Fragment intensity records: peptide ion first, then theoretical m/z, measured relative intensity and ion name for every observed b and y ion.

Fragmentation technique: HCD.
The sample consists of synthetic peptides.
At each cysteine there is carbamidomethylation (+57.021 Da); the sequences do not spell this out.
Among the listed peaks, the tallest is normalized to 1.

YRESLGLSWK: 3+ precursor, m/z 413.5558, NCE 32
(819.436 m/z, 0.01) [b7]
(706.352 m/z, 0.43) [b6]
(703.414 m/z, 0.03) [y6]
(649.330 m/z, 0.12) [b5]
(590.330 m/z, 0.75) [y5]
(536.246 m/z, 1.00) [b4]
(533.308 m/z, 0.17) [y4]
(449.214 m/z, 0.17) [b3]
(420.224 m/z, 0.79) [y3]
(333.192 m/z, 0.35) [y2]
(320.172 m/z, 0.12) [b2]
(268.627 m/z, 0.07) [b4 2+]
(267.158 m/z, 0.05) [y4 2+]
(225.111 m/z, 0.02) [b3 2+]
(210.616 m/z, 0.01) [y3 2+]
(147.113 m/z, 0.34) [y1]

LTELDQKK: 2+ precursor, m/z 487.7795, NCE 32
(861.468 m/z, 0.36) [y7]
(828.446 m/z, 0.07) [b7]
(760.420 m/z, 1.00) [y6]
(380.714 m/z, 0.07) [y6 2+]
(215.139 m/z, 0.67) [b2]
(147.113 m/z, 0.28) [y1]

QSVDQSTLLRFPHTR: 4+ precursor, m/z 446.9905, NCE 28
(735.894 m/z, 0.31) [y12 2+]
(678.381 m/z, 0.13) [y11 2+]
(657.347 m/z, 0.02) [y5]
(614.352 m/z, 1.00) [y10 2+]
(570.835 m/z, 0.74) [y9 2+]
(564.804 m/z, 0.08) [b10 2+]
(523.955 m/z, 0.03) [y13 3+]
(520.312 m/z, 0.81) [y8 2+]
(510.278 m/z, 0.08) [y4]
(490.932 m/z, 0.16) [y12 3+]
(463.770 m/z, 0.62) [y7 2+]
(452.590 m/z, 0.04) [y11 3+]
(430.193 m/z, 0.05) [b4]
(413.226 m/z, 0.04) [y3]
(409.903 m/z, 0.14) [y10 3+]
(407.228 m/z, 0.08) [y6 2+]
(380.893 m/z, 0.08) [y9 3+]
(347.210 m/z, 0.04) [y8 3+]
(315.166 m/z, 0.02) [b3]
(276.167 m/z, 0.05) [y2]
(255.643 m/z, 0.03) [y4 2+]
(216.098 m/z, 0.04) [b2]
(175.119 m/z, 0.07) [y1]

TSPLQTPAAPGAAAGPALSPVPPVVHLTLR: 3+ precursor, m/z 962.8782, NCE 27
(1314.789 m/z, 0.17) [y12]
(1244.705 m/z, 0.15) [y26 2+]
(1227.757 m/z, 0.41) [y11]
(1180.676 m/z, 0.30) [y25 2+]
(1130.152 m/z, 1.00) [y24 2+]
(1046.107 m/z, 0.04) [y22 2+]
(1031.636 m/z, 0.23) [y9]
(1010.589 m/z, 0.46) [y21 2+]
(867.457 m/z, 0.06) [b9]
(826.996 m/z, 0.04) [y16 2+]
(798.485 m/z, 0.09) [y15 2+]
(657.898 m/z, 0.04) [y12 2+]
(628.330 m/z, 0.14) [b6]
(614.382 m/z, 0.05) [y11 2+]
(527.282 m/z, 0.03) [b5]
(516.322 m/z, 0.36) [y9 2+]
(399.224 m/z, 0.04) [b4]

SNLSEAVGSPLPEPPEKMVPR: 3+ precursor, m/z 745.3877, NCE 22
(960.498 m/z, 0.27) [y18 2+]
(953.524 m/z, 0.12) [y8]
(916.982 m/z, 0.17) [y17 2+]
(852.461 m/z, 0.30) [y16 2+]
(816.943 m/z, 0.30) [y15 2+]
(767.408 m/z, 1.00) [y14 2+]
(738.898 m/z, 0.19) [y13 2+]
(701.346 m/z, 0.20) [b7]
(695.382 m/z, 0.35) [y12 2+]
(602.278 m/z, 0.15) [b6]
(590.313 m/z, 0.17) [y10 2+]
(531.241 m/z, 0.10) [b5]
(402.198 m/z, 0.12) [b4]
(315.166 m/z, 0.28) [b3]
(202.082 m/z, 0.45) [b2]
(175.119 m/z, 0.13) [y1]

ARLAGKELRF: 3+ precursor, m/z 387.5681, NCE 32
(820.468 m/z, 0.01) [y7]
(749.430 m/z, 0.08) [y6]
(726.426 m/z, 0.02) [b7]
(692.409 m/z, 0.05) [y5]
(597.383 m/z, 0.18) [b6]
(564.314 m/z, 1.00) [y4]
(498.309 m/z, 0.01) [b9 2+]
(469.288 m/z, 0.76) [b5]
(467.279 m/z, 0.01) [y8 2+]
(435.271 m/z, 0.65) [y3]
(420.259 m/z, 0.02) [b8 2+]
(412.267 m/z, 0.23) [b4]
(410.737 m/z, 0.03) [y7 2+]
(375.219 m/z, 0.03) [y6 2+]
(363.716 m/z, 0.13) [b7 2+]
(346.708 m/z, 0.04) [y5 2+]
(341.230 m/z, 0.20) [b3]
(322.187 m/z, 0.12) [y2]
(299.195 m/z, 0.02) [b6 2+]
(228.146 m/z, 0.22) [b2]
(218.139 m/z, 0.01) [y3 2+]
(166.086 m/z, 0.04) [y1]

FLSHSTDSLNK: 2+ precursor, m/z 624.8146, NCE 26
(1102.516 m/z, 0.12) [b10]
(1101.553 m/z, 0.01) [y10]
(988.473 m/z, 0.53) [b9]
(988.469 m/z, 0.53) [y9]
(901.437 m/z, 0.16) [y8]
(875.389 m/z, 0.07) [b8]
(788.357 m/z, 0.17) [b7]
(764.378 m/z, 0.36) [y7]
(677.346 m/z, 0.10) [y6]
(673.330 m/z, 0.01) [b6]
(576.299 m/z, 0.04) [y5]
(572.283 m/z, 0.06) [b5]
(551.280 m/z, 0.22) [y10 2+]
(494.740 m/z, 1.00) [b9 2+]
(494.738 m/z, 1.00) [y9 2+]
(485.251 m/z, 0.10) [b4]
(461.272 m/z, 0.20) [y4]
(451.222 m/z, 0.34) [y8 2+]
(438.198 m/z, 0.01) [b8 2+]
(374.240 m/z, 0.02) [y3]
(348.192 m/z, 0.05) [b3]
(261.160 m/z, 0.36) [b2]
(261.156 m/z, 0.36) [y2]
(147.113 m/z, 0.12) [y1]